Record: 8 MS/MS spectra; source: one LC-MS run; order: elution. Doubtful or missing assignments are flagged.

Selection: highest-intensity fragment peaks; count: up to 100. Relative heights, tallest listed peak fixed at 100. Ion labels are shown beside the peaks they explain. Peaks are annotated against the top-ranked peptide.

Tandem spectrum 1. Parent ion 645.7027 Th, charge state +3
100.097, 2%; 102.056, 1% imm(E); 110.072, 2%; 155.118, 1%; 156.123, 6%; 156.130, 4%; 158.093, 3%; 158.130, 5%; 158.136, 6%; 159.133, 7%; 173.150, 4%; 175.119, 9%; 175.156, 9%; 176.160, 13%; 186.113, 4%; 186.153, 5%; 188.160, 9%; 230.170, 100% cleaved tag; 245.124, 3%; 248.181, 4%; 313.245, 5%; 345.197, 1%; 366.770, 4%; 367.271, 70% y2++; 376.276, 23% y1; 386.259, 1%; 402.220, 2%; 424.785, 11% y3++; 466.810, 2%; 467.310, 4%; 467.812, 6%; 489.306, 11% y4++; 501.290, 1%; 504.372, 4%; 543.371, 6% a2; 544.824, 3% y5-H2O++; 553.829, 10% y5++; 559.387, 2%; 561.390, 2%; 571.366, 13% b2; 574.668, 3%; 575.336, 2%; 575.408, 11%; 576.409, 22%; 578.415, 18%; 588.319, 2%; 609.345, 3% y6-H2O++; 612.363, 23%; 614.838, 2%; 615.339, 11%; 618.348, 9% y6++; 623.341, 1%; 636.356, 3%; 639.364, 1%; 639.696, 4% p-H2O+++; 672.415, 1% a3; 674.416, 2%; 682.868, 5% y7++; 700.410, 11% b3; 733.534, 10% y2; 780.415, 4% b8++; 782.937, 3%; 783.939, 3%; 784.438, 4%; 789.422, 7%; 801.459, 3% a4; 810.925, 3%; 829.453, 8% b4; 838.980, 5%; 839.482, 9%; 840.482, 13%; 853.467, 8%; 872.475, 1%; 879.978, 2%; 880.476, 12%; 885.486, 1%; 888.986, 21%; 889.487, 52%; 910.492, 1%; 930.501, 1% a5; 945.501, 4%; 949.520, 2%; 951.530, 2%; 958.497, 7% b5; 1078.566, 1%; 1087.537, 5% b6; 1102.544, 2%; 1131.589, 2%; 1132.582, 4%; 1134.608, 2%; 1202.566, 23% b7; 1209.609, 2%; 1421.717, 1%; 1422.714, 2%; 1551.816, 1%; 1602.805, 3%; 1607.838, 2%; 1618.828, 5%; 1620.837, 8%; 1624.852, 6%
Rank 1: [TMT6plex]-LK[Succinyl]EEEEDK[TMT6plex]K[TMT6plex] - 90%

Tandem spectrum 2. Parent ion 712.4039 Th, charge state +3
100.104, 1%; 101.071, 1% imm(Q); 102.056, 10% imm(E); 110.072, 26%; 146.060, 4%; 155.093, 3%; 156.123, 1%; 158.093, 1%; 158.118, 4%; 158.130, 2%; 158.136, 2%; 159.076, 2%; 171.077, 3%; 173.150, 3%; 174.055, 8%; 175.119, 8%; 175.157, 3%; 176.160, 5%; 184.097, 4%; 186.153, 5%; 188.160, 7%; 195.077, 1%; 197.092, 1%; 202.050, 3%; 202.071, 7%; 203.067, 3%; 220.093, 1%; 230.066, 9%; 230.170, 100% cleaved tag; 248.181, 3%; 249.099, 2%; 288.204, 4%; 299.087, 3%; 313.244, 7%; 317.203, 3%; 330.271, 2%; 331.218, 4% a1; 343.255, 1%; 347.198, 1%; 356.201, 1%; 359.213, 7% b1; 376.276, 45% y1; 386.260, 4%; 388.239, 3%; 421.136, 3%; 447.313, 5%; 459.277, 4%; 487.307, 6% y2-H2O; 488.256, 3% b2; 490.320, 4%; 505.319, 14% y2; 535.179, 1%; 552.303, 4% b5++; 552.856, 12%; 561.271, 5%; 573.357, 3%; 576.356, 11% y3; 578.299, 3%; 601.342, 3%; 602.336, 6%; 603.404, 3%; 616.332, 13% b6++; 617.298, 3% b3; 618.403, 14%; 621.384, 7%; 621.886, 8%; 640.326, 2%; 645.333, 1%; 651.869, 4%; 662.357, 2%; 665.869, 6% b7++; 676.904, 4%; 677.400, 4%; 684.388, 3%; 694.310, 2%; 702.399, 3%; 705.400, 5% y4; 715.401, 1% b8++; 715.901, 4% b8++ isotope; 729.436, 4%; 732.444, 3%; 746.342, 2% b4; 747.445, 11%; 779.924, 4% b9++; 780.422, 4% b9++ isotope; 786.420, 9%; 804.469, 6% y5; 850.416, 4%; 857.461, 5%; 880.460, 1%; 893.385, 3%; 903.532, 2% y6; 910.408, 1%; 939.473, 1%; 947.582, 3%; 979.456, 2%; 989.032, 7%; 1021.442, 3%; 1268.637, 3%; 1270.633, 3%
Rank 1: [TMT6plex]-EEEEK[TMT6plex]QVVEAEK[TMT6plex] with an M+1 precursor - 99%

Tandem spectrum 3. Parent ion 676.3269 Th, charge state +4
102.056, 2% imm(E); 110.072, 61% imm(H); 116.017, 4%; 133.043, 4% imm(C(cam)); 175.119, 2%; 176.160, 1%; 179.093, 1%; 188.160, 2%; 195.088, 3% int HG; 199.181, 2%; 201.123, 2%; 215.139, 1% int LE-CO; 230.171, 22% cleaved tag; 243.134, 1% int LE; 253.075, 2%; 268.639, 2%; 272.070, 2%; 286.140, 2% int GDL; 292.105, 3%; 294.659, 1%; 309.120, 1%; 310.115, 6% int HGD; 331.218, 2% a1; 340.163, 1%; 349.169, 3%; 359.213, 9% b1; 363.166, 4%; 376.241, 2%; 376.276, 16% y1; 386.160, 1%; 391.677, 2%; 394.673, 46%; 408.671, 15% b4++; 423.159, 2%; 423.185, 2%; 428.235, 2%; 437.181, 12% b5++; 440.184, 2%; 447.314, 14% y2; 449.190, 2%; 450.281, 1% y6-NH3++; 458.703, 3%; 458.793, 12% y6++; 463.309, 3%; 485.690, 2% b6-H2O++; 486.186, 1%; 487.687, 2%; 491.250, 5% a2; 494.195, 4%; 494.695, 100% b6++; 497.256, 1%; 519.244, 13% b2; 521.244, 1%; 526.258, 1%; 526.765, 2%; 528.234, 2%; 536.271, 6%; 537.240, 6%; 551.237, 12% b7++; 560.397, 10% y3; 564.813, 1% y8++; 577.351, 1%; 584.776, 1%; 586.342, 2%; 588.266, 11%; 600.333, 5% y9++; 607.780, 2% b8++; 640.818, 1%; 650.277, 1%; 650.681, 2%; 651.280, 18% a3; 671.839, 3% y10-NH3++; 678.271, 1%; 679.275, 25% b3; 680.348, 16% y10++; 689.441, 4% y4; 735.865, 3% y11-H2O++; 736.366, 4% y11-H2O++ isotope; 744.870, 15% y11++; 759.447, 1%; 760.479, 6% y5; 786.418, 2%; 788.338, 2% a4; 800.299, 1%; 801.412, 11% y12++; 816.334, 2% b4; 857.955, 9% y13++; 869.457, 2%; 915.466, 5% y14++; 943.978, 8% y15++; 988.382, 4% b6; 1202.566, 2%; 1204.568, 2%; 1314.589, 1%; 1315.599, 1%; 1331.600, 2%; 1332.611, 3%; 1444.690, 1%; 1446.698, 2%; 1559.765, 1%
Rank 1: [TMT6plex]-EC[Carbamidomethyl]C[Carbamidomethyl]HGDLLEC[Carbamidomethyl]AD[Dehydrated]DRAELAK[TMT6plex] - 45% / [TMT6plex]-EC[Carbamidomethyl]C[Carbamidomethyl]HGDLLEC[Carbamidomethyl]ADD[Dehydrated]RAELAK[TMT6plex] - 45%
Same sequence; the site is what is uncertain.

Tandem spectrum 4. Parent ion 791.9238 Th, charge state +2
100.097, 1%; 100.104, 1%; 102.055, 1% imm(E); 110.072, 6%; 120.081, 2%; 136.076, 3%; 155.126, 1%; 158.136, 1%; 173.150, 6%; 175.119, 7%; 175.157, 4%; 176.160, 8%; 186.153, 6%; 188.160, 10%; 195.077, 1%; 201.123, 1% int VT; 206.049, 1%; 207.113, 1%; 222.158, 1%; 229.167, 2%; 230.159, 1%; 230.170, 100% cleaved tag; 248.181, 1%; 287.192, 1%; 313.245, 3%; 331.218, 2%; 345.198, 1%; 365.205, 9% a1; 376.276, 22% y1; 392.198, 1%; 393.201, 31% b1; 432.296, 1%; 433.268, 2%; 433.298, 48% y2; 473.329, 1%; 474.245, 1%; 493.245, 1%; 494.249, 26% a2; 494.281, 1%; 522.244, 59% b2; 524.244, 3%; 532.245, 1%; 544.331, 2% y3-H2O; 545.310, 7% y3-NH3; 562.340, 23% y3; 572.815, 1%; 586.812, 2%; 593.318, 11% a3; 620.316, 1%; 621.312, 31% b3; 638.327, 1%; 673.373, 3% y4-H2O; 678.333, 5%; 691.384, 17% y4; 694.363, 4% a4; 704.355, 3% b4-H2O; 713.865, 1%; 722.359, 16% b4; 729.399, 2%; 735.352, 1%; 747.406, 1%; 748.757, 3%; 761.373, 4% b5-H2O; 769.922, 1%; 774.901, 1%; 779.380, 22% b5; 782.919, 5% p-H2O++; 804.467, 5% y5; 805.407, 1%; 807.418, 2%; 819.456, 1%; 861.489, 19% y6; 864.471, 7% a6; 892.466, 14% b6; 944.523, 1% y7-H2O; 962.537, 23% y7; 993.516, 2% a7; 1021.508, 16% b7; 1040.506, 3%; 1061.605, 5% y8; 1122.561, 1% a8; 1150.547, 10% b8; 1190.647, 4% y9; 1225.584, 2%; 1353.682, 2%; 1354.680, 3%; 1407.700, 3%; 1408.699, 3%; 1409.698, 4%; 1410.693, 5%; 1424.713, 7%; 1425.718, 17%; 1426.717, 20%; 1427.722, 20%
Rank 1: [TMT6plex]-M[Dioxidation]EVTGLEEGK[TMT6plex] - 90%

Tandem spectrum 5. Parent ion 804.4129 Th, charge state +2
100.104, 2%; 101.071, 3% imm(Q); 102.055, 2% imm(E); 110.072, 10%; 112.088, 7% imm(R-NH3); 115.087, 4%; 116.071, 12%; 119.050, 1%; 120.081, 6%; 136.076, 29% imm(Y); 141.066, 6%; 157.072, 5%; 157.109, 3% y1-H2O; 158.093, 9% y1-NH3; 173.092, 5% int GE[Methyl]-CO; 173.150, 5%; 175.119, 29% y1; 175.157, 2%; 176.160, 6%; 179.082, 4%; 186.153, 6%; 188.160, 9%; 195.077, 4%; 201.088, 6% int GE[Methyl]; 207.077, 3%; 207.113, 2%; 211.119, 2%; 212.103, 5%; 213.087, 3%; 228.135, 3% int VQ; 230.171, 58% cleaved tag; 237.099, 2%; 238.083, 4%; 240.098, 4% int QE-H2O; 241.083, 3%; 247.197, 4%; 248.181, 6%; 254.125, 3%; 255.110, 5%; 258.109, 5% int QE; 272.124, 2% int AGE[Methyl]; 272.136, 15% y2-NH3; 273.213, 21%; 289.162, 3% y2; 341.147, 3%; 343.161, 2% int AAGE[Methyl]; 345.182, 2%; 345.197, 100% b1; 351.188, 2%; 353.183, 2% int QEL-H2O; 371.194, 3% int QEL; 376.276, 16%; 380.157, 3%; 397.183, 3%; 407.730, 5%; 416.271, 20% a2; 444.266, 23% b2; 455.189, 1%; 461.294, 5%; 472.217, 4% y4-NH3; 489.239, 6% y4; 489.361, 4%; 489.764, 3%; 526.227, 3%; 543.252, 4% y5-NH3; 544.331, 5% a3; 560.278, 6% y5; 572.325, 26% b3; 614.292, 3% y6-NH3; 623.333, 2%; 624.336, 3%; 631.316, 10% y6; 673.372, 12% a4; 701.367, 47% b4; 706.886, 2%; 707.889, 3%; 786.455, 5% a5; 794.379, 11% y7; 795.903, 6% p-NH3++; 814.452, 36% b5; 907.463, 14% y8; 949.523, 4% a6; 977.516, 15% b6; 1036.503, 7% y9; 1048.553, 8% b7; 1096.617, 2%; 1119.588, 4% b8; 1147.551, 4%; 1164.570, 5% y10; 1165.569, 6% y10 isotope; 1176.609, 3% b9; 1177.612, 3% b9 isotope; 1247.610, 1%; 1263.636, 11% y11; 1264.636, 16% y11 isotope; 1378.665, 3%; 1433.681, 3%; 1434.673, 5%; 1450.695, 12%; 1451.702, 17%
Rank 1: [TMT6plex]-DVQELYAAGE[Methyl]NR - 90%

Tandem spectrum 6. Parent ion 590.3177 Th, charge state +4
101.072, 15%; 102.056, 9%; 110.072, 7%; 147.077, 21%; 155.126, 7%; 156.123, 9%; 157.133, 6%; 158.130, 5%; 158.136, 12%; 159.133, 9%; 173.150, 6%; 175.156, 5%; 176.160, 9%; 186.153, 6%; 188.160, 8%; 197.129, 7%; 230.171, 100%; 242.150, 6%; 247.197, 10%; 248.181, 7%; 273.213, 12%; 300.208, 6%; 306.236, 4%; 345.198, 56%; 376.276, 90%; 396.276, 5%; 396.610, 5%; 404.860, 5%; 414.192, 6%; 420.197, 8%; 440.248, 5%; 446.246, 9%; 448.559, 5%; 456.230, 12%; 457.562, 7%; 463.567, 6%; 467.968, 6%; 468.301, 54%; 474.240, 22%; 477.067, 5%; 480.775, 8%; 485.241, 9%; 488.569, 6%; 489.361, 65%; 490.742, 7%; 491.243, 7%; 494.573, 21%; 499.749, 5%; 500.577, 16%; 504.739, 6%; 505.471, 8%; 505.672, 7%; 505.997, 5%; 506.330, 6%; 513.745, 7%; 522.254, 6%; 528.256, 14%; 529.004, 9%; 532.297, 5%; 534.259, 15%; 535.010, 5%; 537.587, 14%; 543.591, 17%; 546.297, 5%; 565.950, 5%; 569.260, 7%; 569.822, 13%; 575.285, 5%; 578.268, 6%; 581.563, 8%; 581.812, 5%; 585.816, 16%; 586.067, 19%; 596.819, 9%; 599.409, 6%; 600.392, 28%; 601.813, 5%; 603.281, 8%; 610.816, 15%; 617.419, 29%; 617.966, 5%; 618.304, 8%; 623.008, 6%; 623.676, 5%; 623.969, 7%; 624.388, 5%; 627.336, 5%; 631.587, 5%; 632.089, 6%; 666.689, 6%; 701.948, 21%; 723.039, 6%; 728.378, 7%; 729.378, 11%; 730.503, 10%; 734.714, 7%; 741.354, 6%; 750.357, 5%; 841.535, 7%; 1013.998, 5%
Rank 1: no reliable match

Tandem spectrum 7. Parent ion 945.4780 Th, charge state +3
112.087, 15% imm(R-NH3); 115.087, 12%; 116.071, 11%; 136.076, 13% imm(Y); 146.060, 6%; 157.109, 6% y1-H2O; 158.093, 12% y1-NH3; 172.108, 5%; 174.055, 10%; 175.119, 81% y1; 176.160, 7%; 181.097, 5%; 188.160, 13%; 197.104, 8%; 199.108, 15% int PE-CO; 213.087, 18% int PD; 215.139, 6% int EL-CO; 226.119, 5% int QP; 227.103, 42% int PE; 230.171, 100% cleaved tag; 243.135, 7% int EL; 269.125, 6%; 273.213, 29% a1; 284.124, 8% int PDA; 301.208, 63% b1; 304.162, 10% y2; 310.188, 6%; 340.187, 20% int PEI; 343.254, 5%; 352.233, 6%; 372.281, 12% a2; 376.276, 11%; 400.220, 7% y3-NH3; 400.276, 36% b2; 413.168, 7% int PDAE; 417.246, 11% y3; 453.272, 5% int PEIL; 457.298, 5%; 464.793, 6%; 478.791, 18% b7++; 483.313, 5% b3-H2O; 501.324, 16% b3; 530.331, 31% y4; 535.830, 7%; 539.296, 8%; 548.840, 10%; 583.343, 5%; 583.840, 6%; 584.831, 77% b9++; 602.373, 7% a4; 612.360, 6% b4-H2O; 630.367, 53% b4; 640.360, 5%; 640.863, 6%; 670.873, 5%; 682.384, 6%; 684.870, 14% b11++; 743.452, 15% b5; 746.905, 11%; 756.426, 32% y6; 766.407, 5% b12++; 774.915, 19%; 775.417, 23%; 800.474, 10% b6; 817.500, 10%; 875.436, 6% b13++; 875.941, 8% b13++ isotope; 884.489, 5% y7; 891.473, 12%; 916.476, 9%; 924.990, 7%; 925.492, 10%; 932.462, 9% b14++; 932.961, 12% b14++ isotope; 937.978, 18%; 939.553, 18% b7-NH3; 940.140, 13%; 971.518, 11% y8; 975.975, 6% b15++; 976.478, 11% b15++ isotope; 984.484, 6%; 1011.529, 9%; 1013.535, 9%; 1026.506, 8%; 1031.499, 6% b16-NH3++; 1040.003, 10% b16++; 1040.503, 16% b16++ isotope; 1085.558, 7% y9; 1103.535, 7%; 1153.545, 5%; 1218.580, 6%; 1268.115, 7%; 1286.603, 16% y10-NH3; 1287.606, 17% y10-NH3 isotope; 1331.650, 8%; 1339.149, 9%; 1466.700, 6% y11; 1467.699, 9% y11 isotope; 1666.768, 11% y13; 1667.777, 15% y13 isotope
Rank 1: [TMT6plex]-AVTELGRPDAEYW[Dioxidation]NSQPEILER - 90%

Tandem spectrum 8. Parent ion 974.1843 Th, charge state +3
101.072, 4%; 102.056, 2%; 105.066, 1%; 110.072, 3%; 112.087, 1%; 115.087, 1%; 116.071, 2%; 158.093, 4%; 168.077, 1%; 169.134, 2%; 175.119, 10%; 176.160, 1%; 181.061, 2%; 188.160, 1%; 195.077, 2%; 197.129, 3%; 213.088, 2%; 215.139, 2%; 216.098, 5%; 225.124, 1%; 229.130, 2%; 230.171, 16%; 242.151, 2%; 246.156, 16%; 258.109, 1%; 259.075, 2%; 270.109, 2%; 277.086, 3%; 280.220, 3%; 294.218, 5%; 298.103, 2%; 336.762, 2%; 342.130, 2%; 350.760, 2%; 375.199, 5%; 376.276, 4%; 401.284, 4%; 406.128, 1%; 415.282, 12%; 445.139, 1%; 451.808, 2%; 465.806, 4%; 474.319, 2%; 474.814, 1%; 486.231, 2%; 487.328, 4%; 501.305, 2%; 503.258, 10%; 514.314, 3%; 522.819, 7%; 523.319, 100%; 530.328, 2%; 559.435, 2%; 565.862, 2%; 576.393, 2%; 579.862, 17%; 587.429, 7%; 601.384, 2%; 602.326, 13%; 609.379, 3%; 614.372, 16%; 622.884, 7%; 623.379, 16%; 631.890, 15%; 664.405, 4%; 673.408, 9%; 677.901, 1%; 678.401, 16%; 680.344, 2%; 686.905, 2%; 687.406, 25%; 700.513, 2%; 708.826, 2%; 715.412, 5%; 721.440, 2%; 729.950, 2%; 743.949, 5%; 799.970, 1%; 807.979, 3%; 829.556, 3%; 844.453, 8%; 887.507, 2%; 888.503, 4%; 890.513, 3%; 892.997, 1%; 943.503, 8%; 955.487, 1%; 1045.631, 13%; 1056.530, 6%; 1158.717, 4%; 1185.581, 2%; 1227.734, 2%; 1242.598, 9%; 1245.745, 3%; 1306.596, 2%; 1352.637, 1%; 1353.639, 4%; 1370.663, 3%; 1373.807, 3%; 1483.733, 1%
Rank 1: no peptide assigned

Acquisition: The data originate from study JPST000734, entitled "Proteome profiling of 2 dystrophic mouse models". The sample was sourced from Mus musculus. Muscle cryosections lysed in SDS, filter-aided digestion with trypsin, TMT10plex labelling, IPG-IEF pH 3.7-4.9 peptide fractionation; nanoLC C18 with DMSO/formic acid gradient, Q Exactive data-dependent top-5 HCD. Recorded for this sample: strain: C57BL/6 background; material: tibialis anterior muscle; health: mixed: healthy and Duchenne muscular dystrophy models; multiplexed genotypes: wild type, mdx, mdx52 (3 mice each); fraction: IEF fraction 32. The protease here was trypsin. MS2 spectra: HCD, acquired on Q Exactive.